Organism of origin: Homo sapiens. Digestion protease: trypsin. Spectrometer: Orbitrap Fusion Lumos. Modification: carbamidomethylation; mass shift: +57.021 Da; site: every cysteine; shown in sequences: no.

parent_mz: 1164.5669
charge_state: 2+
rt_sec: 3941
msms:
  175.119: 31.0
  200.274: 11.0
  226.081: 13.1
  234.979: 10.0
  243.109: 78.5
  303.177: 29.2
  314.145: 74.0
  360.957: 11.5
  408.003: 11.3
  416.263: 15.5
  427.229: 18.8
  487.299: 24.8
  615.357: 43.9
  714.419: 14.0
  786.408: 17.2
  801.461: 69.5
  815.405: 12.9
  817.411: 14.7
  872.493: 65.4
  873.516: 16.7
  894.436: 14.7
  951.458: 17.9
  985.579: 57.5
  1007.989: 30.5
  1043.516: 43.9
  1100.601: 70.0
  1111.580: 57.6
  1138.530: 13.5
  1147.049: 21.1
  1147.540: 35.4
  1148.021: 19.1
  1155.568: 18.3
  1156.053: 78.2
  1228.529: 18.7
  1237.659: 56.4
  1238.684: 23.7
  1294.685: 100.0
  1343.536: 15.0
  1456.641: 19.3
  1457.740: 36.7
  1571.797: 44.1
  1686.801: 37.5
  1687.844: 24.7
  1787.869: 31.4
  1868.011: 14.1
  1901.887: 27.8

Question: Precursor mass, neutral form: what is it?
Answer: The neutral mass is 2327.119 Da, from (m/z − 1.00728) × 2.

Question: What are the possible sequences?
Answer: NQALNTDNYGHDLASVQALQR (confidence 0.99)

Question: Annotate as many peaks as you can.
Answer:
| m/z | ion |
|---|---|
| 175.119 | y(1) |
| 303.177 | y(2) |
| 416.263 | y(3) |
| 487.299 | y(4) |
| 615.357 | y(5) |
| 714.419 | y(6) |
| 801.461 | y(7) |
| 872.493 | y(8) |
| 985.579 | y(9) |
| 1100.601 | y(10) |
| 1237.659 | y(11) |
| 1294.685 | y(12) |
| 1457.740 | y(13) |
| 1571.797 | y(14) |
| 786.408 | y(14)^2+ |
| 1686.801 | y(15) |
| 1787.869 | y(16) |
| 894.436 | y(16)^2+ |
| 1901.887 | y(17) |
| 951.458 | y(17)^2+ |
| 1007.989 | y(18)^2+ |
| 1043.516 | y(19)^2+ |
| 243.109 | b(2) |
| 314.145 | b(3) |
| 427.229 | b(4) |
| 1228.529 | b(11) |
| 1456.641 | b(13) |
| 226.081 | b(2)-NH3 |
| 1155.568 | prec-H2O^2+ |
| 1156.053 | prec-NH3^2+ |

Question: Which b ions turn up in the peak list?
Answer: b2, b3, b4, b11 and b13.

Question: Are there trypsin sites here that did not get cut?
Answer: Zero missed sites.

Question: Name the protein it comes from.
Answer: Spectrin alpha chain, non-erythrocytic 1 (SPTAN1, Q13813), residues 1253 to 1273.

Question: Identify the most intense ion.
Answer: That's y(12) at m/z 1294.685, in other words the last 12 residues (GHDLASVQALQR), charge 1+.